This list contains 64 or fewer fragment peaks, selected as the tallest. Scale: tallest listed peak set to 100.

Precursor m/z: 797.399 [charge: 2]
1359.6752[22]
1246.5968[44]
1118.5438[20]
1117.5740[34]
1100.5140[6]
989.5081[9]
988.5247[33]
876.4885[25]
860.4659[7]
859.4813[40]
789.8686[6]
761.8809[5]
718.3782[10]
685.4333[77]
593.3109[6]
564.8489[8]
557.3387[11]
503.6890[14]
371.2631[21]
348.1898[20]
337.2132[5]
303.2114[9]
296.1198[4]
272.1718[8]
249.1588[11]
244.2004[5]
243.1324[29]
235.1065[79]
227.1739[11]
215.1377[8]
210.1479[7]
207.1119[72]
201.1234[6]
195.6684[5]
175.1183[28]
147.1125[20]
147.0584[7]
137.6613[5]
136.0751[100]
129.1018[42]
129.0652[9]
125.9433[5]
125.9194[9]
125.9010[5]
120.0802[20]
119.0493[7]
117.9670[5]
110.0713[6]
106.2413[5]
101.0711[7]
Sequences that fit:
  AYLEEEC[+71.0371]PATLRK (90%)
Modified residues: propionamide on C7; Theoretical neutral mass: 1592.7868 Da; Share of listed intensity explained: 66%; Bond coverage: 9 of 12
Marked peaks:
1359.6752[22] (y11)
1246.5968[44] (y10)
1118.5438[20] (unknown)
1117.5740[34] (y9)
1100.5140[6] (unknown)
989.5081[9] (unknown)
988.5247[33] (y8)
876.4885[25] (unknown)
860.4659[7] (unknown)
859.4813[40] (y7)
789.8686[6] (unknown)
761.8809[5] (y12²⁺)
718.3782[10] (unknown)
685.4333[77] (y6)
593.3109[6] (unknown)
564.8489[8] (unknown)
557.3387[11] (unknown)
503.6890[14] (unknown)
371.2631[21] (unknown)
348.1898[20] (b3)
337.2132[5] (unknown)
303.2114[9] (y2)
296.1198[4] (unknown)
272.1718[8] (unknown)
249.1588[11] (unknown)
244.2004[5] (unknown)
243.1324[29] (internal LE)
235.1065[79] (b2)
227.1739[11] (unknown)
215.1377[8] (internal TL)
210.1479[7] (unknown)
207.1119[72] (a2)
201.1234[6] (unknown)
195.6684[5] (unknown)
175.1183[28] (unknown)
147.1125[20] (y1)
147.0584[7] (unknown)
137.6613[5] (unknown)
136.0751[100] (imm(Y))
129.1018[42] (y1-H2O)
129.0652[9] (unknown)
125.9433[5] (unknown)
125.9194[9] (unknown)
125.9010[5] (unknown)
120.0802[20] (unknown)
119.0493[7] (unknown)
117.9670[5] (unknown)
110.0713[6] (unknown)
106.2413[5] (unknown)
101.0711[7] (unknown)

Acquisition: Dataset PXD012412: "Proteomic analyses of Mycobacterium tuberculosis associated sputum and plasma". Species in the dataset: Mycobacterium tuberculosis and Homo sapiens. Conditions of this sample: extract: FASP tryptic digest. Proteins were proteolysed with trypsin. Instrument = Q Exactive; fragmentation = HCD.